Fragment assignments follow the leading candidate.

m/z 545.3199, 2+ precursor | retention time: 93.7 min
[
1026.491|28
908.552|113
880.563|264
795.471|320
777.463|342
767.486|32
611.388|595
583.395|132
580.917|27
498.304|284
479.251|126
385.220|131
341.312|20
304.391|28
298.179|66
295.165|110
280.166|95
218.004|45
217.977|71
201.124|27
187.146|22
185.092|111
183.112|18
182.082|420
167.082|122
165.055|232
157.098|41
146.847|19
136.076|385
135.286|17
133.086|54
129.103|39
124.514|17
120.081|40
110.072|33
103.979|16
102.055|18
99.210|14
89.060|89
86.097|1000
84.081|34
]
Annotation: y1 182.082 | y2 295.165 | y4 479.251 | b3 385.220 | b4 498.304 | b5 611.388 | b7 795.471 | b8 908.552 | b7-H2O 777.463 | a5 583.395 | a8 880.563 | internal PS-CO 157.098 | internal PS-H2O 167.082 | internal SL-H2O 183.112 | internal PS 185.092 | internal SL 201.124 | internal IPS-H2O 280.166 | internal IPS 298.179 | imm L/I 86.097 | imm Y 136.076
Candidate: RIDLIPSLY 99%
Chemical formula: C51H84N12O14; Mass error: +2.1 ppm; Cleavages seen: 5 of 8; Protein: Nuclear pore complex protein Nup88 (NUP88, Q99567); Residues: 356-364; Neutral mass: 1088.625 Da; Residues the ladder does not order: R1-D3, P6-S7

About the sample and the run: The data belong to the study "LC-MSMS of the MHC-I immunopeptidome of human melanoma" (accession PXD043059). Source organism: Homo sapiens. Conditions of this sample: extract: MHC class I immunoprecipitated peptides. The workflow contained no protease digestion step. Acquisition instrument: orbitrap.